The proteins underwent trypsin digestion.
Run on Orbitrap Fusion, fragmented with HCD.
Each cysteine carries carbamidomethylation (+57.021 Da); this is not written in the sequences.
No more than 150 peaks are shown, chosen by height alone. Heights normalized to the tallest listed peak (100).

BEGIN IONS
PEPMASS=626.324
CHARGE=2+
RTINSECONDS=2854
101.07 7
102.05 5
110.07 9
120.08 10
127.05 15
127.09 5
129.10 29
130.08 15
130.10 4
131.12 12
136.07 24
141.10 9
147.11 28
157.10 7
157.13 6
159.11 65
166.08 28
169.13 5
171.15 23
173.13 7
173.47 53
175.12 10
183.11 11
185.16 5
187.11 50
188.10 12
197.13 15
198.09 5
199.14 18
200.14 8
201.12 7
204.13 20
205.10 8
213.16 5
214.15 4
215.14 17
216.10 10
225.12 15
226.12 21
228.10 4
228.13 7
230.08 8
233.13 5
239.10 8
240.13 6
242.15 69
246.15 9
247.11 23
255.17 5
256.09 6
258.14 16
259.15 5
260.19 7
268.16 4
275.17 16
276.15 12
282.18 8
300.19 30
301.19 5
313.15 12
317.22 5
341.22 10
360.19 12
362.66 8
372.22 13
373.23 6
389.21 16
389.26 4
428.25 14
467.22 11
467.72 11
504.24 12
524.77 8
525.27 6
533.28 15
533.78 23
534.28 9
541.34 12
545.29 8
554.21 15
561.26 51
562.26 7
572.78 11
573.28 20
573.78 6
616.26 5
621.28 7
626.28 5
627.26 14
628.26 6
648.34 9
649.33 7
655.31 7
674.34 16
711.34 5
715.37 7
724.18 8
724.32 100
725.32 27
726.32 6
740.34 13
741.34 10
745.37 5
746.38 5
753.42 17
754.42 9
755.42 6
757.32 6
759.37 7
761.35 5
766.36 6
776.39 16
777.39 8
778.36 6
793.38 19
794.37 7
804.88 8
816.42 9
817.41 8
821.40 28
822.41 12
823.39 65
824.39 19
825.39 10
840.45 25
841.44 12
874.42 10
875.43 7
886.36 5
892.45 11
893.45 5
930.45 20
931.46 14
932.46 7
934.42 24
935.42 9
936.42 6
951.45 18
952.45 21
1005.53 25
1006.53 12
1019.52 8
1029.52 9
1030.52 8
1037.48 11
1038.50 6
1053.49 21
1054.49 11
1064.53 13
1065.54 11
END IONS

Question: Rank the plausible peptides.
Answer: VVTMFSNTPQK
Probability correct: 0.99
Runners-up: none close

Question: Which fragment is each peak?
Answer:
147.11,y1
275.17,y2
372.22,y3
674.34,y6
821.40,y7
952.45,y8
1053.49,y9
199.14,b2
300.19,b3
129.10,y1-H2O
130.08,y1-NH3
258.14,y2-NH3
467.72,y8-H2O²⁺
282.18,b3-H2O
761.35,b7-H2O
171.15,a2
101.07,imm(Q)
120.08,imm(F)
130.10,y1-H2O 13C
259.15,y2-NH3 13C
301.19,b3 13C
373.23,y3 13C
822.41,y7 13C
1054.49,y9 13C

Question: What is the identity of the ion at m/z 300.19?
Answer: It is b3 at m/z 300.19: the first 3 residues (VVT), charge 1+.

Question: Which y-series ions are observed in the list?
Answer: y1, y2, y3, y6, y7, y8 and y9.

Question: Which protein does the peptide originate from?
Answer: Complement C3 (W8PGK7), residues 207 to 217 (other genes whose proteins hold it: 1).

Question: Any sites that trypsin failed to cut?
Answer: None present.